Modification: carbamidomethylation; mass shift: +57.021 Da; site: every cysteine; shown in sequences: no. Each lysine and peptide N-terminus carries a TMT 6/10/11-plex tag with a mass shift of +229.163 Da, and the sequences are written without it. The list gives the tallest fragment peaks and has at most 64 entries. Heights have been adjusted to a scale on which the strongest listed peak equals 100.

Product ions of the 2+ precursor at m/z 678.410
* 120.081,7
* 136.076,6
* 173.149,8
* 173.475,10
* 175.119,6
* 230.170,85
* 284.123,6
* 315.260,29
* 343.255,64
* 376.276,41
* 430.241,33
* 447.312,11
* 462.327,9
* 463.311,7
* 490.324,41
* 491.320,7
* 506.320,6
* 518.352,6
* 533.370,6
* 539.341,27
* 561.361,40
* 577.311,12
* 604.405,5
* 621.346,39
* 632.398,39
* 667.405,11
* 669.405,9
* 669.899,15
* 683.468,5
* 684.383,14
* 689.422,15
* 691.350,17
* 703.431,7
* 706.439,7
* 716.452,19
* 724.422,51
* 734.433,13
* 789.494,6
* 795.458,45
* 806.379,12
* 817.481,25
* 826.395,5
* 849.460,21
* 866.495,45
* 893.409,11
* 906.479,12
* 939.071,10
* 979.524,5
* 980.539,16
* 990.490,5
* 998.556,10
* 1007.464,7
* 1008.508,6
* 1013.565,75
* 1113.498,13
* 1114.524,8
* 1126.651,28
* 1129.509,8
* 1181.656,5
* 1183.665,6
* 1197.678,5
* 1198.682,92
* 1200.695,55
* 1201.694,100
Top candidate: LFAAGQYK [high, 99%]
Modified residues: only the fixed ones; Elemental formula: C59[13C]8H104N12[15N]2O15; Theoretical neutral mass: 1354.8015 Da; Matched intensity: 52%; Cleavages seen: 7 of 7; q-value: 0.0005; From protein: Clathrin heavy chain (CHLRE_02g101400v5, A0A2K3E2B8); Residues: 381-388; Order not shown by the fragments: none
Fragment matches: y1 376.276, y2 539.341, y3 667.405, y4 724.422, y5 795.458, y6 866.495, y7 1013.565, b1 343.255, b2 490.324, b3 561.361, b4 632.398, b5 689.422, b6 817.481, b7 980.539, a1 315.260, a2 462.327, a3 533.370, a4 604.405, precursor-H2O++ 669.405, precursor-NH3++ 669.899, imm F 120.081, imm Y 136.076, intact tag 230.170

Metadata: The sample was taken from Chlamydomonas reinhardtii. Protein cleavage by trypsin. Acquisition: HCD on Orbitrap Fusion.